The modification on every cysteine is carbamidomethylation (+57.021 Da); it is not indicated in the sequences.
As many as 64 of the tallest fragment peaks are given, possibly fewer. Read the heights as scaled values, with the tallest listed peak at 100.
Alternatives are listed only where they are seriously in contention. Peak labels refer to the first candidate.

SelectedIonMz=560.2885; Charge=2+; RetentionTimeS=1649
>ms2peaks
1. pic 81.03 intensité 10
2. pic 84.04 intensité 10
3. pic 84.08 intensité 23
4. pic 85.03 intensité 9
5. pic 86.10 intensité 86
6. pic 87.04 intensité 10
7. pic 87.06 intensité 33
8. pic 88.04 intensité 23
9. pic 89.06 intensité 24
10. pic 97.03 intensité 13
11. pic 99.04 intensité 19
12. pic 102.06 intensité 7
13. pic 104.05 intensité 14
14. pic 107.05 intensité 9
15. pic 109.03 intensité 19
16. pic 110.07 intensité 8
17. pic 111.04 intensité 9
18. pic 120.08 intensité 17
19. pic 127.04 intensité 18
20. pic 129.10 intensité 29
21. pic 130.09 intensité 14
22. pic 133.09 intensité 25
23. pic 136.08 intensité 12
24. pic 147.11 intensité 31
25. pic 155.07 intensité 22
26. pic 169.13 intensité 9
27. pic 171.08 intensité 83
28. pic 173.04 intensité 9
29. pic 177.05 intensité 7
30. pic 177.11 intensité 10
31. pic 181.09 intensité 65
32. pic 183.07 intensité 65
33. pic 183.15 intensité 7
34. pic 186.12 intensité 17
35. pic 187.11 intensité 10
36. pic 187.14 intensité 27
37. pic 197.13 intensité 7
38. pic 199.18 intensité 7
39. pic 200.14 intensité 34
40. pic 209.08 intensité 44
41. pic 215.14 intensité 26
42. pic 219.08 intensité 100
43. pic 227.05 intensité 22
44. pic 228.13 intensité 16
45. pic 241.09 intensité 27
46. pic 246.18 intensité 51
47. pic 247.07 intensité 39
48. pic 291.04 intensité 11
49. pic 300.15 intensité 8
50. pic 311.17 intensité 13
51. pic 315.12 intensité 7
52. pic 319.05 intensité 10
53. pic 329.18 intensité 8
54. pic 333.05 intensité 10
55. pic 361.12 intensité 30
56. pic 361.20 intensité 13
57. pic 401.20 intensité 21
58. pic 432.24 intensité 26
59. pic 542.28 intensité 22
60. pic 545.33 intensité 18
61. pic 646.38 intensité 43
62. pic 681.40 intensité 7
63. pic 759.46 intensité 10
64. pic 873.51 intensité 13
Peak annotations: 147.11 is y1 +K, 246.18 is y2 +V, 361.20 is y3 +D, 432.24 is y4 +A, 545.33 is y5 +I, 646.38 is y6 +T, 759.46 is y7 +I, 873.51 is y8 +N, 247.07 is b2 +DM, 361.12 is b3 +N, 129.10 is y1-H2O, 130.09 is y1-NH3, 88.04 is a1, 219.08 is a2, 300.15 is int. IAD, 311.17 is int. NIT-H2O, 329.18 is int. NIT, 401.20 is int. TIAD, 84.08 is imm(K-NH3), 86.10 is imm(L/I), 87.06 is imm(N), 104.05 is imm(M)
Call: DMNITIADVK 99%
Monoisotopic mass: 1118.5642 Da; Explained intensity: 45%; Bonds covered: 8 of 9; Residues the ladder does not order: D1-M2

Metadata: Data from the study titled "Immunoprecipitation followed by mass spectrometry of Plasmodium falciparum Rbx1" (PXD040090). Taxonomy: Plasmodium falciparum 3D7. Parasite lysates (NP-40) immunoprecipitated with Myc-Trap beads; eluates stacked on SDS-PAGE, in-gel trypsin digestion; LC-MS/MS on Q Exactive HF with HCD fragmentation. Sample details: treatment: Myc-Trap immunoprecipitation; extract: anti-Myc immunoprecipitate eluate. The proteins underwent trypsin digestion. The mass spectrometer used was Q Exactive HF, with HCD as the fragmentation method.